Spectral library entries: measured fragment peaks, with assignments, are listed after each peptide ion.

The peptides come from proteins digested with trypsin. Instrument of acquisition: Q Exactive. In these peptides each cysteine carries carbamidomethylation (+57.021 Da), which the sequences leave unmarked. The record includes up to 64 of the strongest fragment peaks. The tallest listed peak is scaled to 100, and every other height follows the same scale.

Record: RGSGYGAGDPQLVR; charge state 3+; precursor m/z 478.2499
101.070 6 immonium Q
110.072 2
112.088 3 immonium R-NH3
115.087 6
116.072 1
120.081 4
127.050 3
127.087 2
129.066 7 int GA
129.103 11
130.087 3
136.076 21 immonium Y
141.066 1
147.113 4
155.082 3
157.109 2 y1-H2O
158.093 2 y1-NH3
169.109 1
173.055 1 int GD
175.119 15 y1
185.165 2
186.088 2 int GAG
197.104 1 b2-NH3
198.124 3 int PQ-CO
226.119 14 int PQ
242.150 3 int QL
244.093 1 int AGD
247.131 1
257.161 3 y2-NH3
274.189 5 y2
298.182 4 y5-NH3^2
311.158 1
330.190 3 a4
339.205 6 int PQL
358.185 14 b4
370.247 1 y3-NH3
378.924 1
387.272 12 y3
425.312 1
442.706 1
476.228 4
493.253 12 a5
497.317 1
498.305 9 y4-NH3
515.332 20 y4
521.248 9 b5
533.247 1
550.276 15 a6
561.240 1 b6-NH3
578.271 51 b6
595.361 2 y5-NH3
604.288 1
612.384 100 y5
621.314 10 a7
649.302 4 b7
678.331 3 a8
706.329 7 b8
723.356 2
732.341 5
749.367 6
757.395 1
784.430 4 y7
804.330 2 b9-NH3
821.357 18 b9
ID confidence: very high, 99%

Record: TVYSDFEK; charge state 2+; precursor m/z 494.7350
101.071 19
102.055 5 immonium E
104.053 1
110.072 24
120.081 22 immonium F
125.255 1
128.107 12
128.115 1
129.066 3
130.106 2
131.081 9
136.076 51 immonium Y
143.118 2
145.097 8
147.113 17 y1
157.939 2
159.076 4
159.092 2
159.113 2
173.094 2
173.129 100 a2
173.142 2
175.119 9
183.113 2 b2-H2O
184.683 2
185.165 2
201.124 13 b2
212.054 2
216.098 4
217.136 4
218.149 2
229.119 2
235.107 2 int DF-CO
240.134 9
249.099 3
249.124 3 int FE-CO
257.198 39
258.145 7 y2-H2O
259.164 12
263.103 2 int DF
267.108 4
276.156 7 y2
277.119 3 int FE
310.178 3
338.142 2
339.203 3
348.119 4 int YSD-H2O
350.134 2 int SDF
360.915 4
366.129 10 int YSD
372.170 2
378.924 4
423.223 9 y3
444.094 4
501.213 3
505.253 4
615.861 2
625.281 4 y5
630.248 4
788.345 15 y6
856.478 3
ID confidence: very high, 99%

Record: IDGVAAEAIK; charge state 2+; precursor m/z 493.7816
101.072 3
110.072 28
115.088 10
119.050 12
120.081 5
129.066 4
129.103 48 y1-H2O
130.087 14 y1-NH3
136.076 100
141.103 4
143.082 21
147.044 8
147.113 32 y1
148.076 6
155.082 5
157.134 10
159.077 16
175.119 25
183.114 19
193.097 8
201.088 17
201.124 34 a2
216.099 17
218.150 6
221.093 15
226.119 7
228.135 11 int GVA
229.118 32 b2
235.119 8
240.134 5
260.198 16 y2
261.156 47
272.125 54 int DGV
286.141 26 b3
289.188 12
297.156 7
299.172 8 int GVAA
300.194 4
313.187 4
331.234 22 y3
339.204 13
343.162 44 int DGVA
357.214 6
414.198 7
442.545 4
460.271 13
499.249 4
501.759 9
515.356 6
531.314 18 y5
543.241 8
557.303 13
602.351 42 y6
614.277 7
628.346 7
629.327 7
701.442 3
758.443 25 y8
798.446 10
829.513 4
855.468 33
873.467 15 y9
992.521 22
1187.655 7
ID confidence: very high, 99%

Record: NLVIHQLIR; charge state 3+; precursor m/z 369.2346
101.107 5
102.056 59
103.054 3
110.072 15 immonium H
112.087 4 immonium R-NH3
115.087 5
116.071 10
120.081 100
129.103 72
130.050 10
130.086 3
136.076 6
141.066 9
141.103 14
156.114 10
158.093 16 y1-NH3
159.077 9
164.142 3
169.097 3
170.045 3
171.113 4
175.119 88 y1
185.129 3
187.072 15
195.113 4
197.165 26
204.135 5
213.124 4
214.192 7
224.176 8
225.160 4
231.113 8
233.165 18
241.082 3
242.187 5
249.123 5
270.109 3
271.177 14 y2-NH3
271.213 5
277.119 3
281.077 4
288.204 56 y2
300.156 7
319.160 4
325.223 4
327.277 5
337.259 7
355.272 9
384.298 5
400.248 4
412.293 9
418.244 4
435.273 68
456.222 4
513.337 6
529.347 5 y4
541.335 7
546.305 21
564.316 18
657.335 6
666.410 10 y5
697.336 8
714.354 6
787.370 3
ID confidence: high, 95%

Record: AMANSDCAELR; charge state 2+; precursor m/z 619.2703
110.135 9
113.071 10
120.081 16
124.336 9
127.087 100
129.102 39
131.082 74
136.076 14
147.113 12
148.270 9
156.496 10
159.076 46
173.093 19
175.090 66 a2
175.119 69 y1
199.107 37
203.084 15 b2
227.102 21
255.108 11
272.135 11
288.203 10 y2
301.185 12
419.199 21
444.334 22
449.339 10
648.312 50 y5
744.948 14
751.372 79
763.329 17
776.045 16
782.220 17
880.414 54
973.241 16
977.466 92
1035.448 25 y9
ID confidence: very high, 99%